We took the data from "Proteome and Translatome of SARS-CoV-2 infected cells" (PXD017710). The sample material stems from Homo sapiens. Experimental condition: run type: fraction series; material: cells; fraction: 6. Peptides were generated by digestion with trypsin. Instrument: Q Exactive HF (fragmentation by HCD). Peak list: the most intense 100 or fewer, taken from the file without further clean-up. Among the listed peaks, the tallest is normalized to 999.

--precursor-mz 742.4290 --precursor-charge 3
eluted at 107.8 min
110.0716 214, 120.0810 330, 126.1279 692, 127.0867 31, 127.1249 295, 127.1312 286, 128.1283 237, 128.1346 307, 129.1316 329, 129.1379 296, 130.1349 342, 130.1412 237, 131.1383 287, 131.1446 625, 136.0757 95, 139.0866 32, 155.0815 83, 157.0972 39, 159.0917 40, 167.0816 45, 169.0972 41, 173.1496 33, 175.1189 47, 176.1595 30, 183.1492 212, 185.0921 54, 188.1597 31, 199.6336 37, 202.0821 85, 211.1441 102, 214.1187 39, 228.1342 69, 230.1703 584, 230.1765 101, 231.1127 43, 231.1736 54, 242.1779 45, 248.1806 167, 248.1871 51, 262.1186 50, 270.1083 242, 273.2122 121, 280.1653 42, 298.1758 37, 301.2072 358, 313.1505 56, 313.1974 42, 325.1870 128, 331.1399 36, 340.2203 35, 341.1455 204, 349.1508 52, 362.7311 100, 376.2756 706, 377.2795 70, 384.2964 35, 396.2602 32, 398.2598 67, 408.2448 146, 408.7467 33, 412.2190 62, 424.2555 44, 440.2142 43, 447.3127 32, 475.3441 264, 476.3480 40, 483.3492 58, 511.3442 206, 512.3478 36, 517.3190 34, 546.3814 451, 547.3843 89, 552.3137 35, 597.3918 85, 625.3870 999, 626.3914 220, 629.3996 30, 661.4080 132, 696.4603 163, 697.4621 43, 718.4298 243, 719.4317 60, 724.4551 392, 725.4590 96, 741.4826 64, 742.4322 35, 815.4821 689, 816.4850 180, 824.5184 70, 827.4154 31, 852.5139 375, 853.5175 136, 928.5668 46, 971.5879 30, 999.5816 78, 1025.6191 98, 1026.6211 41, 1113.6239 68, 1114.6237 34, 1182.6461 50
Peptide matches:
1. [TMT6plex]-APLNVQFNSPLPGDAVK[TMT6plex] | very high
Calculated mass: 2224.2621 Da
Explained intensity: 90%
From protein: Filamin-B (FLNB, O75369)
Protein positions: 878-894
Taxon: Homo sapiens
Residues the ladder does not order: none
Peak annotations: 376.2756 is y1, 475.3441 is y2, 546.3814 is y3, 661.4080 is y4, 718.4298 is y5, 815.4821 is y6, 408.2448 is y6^2+, 928.5668 is y7, 1025.6191 is y8, 301.2072 is b1, 398.2598 is b2, 511.3442 is b3, 625.3870 is b4, 724.4551 is b5, 852.5139 is b6, 999.5816 is b7, 1113.6239 is b8, 1182.6461 is b9-18, 273.2122 is a1, 483.3492 is a3, 597.3918 is a4, 696.4603 is a5, 824.5184 is a6, 971.5879 is a7, 742.4322 is precursor^3+, 127.0867 is int PG-28, 155.0815 is int PG, 157.0972 is int SP-28, 167.0816 is int SP-18, 183.1492 is int PL-28, 185.0921 is int SP, 202.0821 is int NS, 211.1441 is int PL, 214.1187 is int NV, 228.1342 is int LN, 262.1186 is int FN, 270.1083 is int PGD, 280.1653 is int SPL-18, 298.1758 is int SPL, 325.1870 is int PLN, 331.1399 is int FNS-18, 341.1455 is int PGDA, 349.1508 is int FNS, 412.2190 is int NSPL, 424.2555 is int PLNV, 440.2142 is int PGDAV, 552.3137 is int PLNVQ, 120.0810 is immonium F, 230.1703 is tag ion, 126.1279 is tag reporter, 127.1249 is tag reporter, 127.1312 is tag reporter, 128.1283 is tag reporter, 128.1346 is tag reporter, 129.1316 is tag reporter, 129.1379 is tag reporter, 130.1349 is tag reporter, 130.1412 is tag reporter, 131.1383 is tag reporter, 131.1446 is tag reporter, 231.1736 is tag ion iso1, 377.2795 is y1 iso1, 408.7467 is y6^2+ iso1, 476.3480 is y2 iso1, 512.3478 is b3 iso1, 547.3843 is y3 iso1, 626.3914 is b4 iso1, 697.4621 is a5 iso1, 719.4317 is y5 iso1, 725.4590 is b5 iso1, 816.4850 is y6 iso1, 853.5175 is b6 iso1, 1026.6211 is y8 iso1, 1114.6237 is b8 iso1